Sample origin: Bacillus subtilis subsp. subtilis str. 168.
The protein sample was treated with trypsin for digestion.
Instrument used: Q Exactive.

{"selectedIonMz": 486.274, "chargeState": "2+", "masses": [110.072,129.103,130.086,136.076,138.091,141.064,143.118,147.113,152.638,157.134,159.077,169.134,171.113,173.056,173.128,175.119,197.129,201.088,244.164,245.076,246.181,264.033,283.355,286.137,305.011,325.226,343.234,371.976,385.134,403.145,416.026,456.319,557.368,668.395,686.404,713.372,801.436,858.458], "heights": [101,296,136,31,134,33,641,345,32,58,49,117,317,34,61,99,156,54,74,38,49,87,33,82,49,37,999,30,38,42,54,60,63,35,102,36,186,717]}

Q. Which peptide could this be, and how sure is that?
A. IGDETLPVK
Assignment confidence: 0.99

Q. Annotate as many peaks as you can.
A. 129.103 [y1-H2O], 130.086 [y1-NH3], 143.118 [a2], 147.113 [y1], 169.134 [internal-PV-CO], 171.113 [b2], 173.056 [internal-GD], 197.129 [internal-PV], 245.076 [internal-DE], 246.181 [y2], 286.137 [b3], 325.226 [y3-H2O], 343.234 [y3], 403.145 [internal-GDET], 456.319 [y4], 557.368 [y5], 668.395 [y6-H2O], 686.404 [y6], 801.436 [y7], 858.458 [y8]